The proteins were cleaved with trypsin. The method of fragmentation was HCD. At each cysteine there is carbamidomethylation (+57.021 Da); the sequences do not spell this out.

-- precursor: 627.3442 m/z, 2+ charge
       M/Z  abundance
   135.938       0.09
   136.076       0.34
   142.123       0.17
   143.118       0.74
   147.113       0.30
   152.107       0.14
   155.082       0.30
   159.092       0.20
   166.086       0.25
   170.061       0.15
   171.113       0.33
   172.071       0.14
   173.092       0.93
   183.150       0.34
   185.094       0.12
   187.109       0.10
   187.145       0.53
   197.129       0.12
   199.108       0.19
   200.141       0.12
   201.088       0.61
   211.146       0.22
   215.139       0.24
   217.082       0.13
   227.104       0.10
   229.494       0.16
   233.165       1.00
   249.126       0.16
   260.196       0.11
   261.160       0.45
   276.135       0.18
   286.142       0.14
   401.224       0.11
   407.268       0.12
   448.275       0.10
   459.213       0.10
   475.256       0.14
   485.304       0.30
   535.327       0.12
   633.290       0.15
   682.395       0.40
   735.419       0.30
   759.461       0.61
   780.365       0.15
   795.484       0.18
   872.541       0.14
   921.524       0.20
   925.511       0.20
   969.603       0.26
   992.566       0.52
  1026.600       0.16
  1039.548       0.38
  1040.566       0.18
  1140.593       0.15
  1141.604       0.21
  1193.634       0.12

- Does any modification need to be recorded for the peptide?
  No modifications to list.

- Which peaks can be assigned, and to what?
  147.113 is y1 +K | 260.196 is y2 +I | 407.268 is y3 +F | 535.327 is y4 +Q | 682.395 is y5 +F | 795.484 is y6 +I | 1039.548 is y8 +DE | 1140.593 is y9 +T | 215.139 is b2 +LT | 459.213 is b4 +DE | 197.129 is b2-H2O | 187.145 is a2 | 1141.604 is y9 M+1

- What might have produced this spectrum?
  1. LTDEIFQFIK: 0.99

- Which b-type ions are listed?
  b2 and b4.

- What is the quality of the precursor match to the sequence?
  Calculated m/z: 627.3424; error: +2.8 ppm.

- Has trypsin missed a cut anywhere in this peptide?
  None present.

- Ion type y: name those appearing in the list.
  y1, y2, y3, y4, y5, y6, y8 and y9.